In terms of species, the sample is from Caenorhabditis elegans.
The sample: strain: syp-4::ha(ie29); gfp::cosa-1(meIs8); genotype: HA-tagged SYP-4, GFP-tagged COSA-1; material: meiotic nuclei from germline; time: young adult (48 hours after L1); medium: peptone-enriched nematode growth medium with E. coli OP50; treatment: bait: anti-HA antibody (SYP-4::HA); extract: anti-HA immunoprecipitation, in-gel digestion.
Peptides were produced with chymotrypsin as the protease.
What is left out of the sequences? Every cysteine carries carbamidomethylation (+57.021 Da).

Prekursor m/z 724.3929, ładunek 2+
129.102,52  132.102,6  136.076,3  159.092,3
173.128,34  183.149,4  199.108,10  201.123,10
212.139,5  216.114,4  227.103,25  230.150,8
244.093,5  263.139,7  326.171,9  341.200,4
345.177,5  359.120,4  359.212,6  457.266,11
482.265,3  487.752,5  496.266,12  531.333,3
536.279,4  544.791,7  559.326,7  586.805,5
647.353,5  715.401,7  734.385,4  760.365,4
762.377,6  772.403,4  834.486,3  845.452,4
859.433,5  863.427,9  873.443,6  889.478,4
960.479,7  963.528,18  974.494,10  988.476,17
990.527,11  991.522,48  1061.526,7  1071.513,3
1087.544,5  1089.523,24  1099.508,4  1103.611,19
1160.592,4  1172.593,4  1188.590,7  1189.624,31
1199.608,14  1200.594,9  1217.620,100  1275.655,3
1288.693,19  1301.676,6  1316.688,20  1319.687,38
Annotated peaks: y1 = 132.102, y4 = 457.266, y7 = 889.478, y8 = 990.527, y9 = 1103.611, y11 = 1319.687, b2 = 230.150, b3 = 345.177, b8 = 991.522, b8++ = 496.266, b9++ = 544.791, b10 = 1217.620, b11 = 1316.688, y11-H2O = 1301.676, b2-H2O = 212.139, b7-NH3 = 845.452, b8-NH3 = 974.494, b8-NH3++ = 487.752, b9-NH3++ = 536.279, b10-H2O = 1199.608, b10-NH3 = 1200.594, a8 = 963.528, a10 = 1189.624, a11 = 1288.693, int. EP-CO = 199.108, int. EP = 227.103, int. PEV = 326.171
Candidate peptides:
1) KTDLTRFEPEVL 0.99
Formula: C65H106N16O21
Calculated mass: 1446.7718 Da